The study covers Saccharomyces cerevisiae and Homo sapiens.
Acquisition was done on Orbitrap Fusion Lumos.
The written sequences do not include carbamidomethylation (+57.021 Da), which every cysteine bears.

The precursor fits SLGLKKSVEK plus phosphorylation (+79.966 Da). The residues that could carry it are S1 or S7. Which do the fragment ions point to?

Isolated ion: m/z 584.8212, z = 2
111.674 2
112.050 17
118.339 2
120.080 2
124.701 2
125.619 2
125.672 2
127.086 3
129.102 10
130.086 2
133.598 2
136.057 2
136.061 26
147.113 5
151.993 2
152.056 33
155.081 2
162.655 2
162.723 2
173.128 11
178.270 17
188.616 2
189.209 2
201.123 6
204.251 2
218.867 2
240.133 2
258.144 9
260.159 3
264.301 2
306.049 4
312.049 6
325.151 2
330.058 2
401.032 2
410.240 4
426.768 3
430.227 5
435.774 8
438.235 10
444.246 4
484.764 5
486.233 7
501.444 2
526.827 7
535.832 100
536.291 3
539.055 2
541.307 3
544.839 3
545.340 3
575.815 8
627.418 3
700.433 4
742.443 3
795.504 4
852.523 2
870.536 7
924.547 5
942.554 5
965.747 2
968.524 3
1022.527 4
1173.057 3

The residue carrying it is S7: SLGLKKS(ph)VEK. There is a fit between b2 at 201.123, y8^2 at 484.764 and b6 at 627.418 and S7, and none between b2 at 201.123, y8^2 at 484.764 and b6 at 627.418 and S1.

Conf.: 99%
Annotated peaks: 535.832 = precursor-98^2, 173.128 = a2, 129.102 = y1-18, 258.144 = b3, 435.774 = y8-98^2, 575.815 = precursor-18^2, 870.536 = y8-98, 201.123 = b2, 924.547 = b9-98, 147.113 = y1, 484.764 = y8^2, 444.246 = y4-98, 700.433 = y6-98, 1022.527 = b9, 795.504 = b8-98, 627.418 = b6, 968.524 = y8, 541.307 = y9^2, 130.086 = y1-17, 240.133 = b3-18